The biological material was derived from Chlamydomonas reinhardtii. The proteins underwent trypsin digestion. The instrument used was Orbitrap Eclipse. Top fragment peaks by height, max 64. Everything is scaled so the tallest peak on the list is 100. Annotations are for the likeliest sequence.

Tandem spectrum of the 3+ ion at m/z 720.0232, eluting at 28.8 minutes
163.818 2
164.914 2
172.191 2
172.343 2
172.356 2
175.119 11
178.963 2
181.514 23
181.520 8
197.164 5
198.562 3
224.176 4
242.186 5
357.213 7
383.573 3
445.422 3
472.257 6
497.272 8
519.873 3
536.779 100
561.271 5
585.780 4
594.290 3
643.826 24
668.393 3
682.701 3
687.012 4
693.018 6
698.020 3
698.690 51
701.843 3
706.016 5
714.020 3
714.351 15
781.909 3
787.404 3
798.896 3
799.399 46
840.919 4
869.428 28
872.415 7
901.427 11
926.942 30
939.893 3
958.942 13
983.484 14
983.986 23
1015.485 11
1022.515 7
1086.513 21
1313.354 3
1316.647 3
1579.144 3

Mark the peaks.
mz,ion
175.119,y1
787.404,y7
472.257,y8++
536.779,y9++
594.290,y10++
643.826,y11++
799.399,y14++
901.427,y16++
958.942,y17++
1015.485,y18++
242.186,b2
357.213,b3
561.271,b5
872.415,b8
1086.513,b10
585.780,y10-NH3++
869.428,y16-CH4SO++
926.942,y17-CH4SO++
983.484,y18-CH4SO++
224.176,b2-H2O
497.272,b5-CH4SO
1022.515,b10-CH4SO
698.690,precursor-CH4SO+++
714.020,precursor-H2O+++
714.351,precursor-NH3+++
983.986,y18-CH4SO++ iso1

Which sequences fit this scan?
* KLDGM[+15.9949]PVDVDEREQANVAR (99%)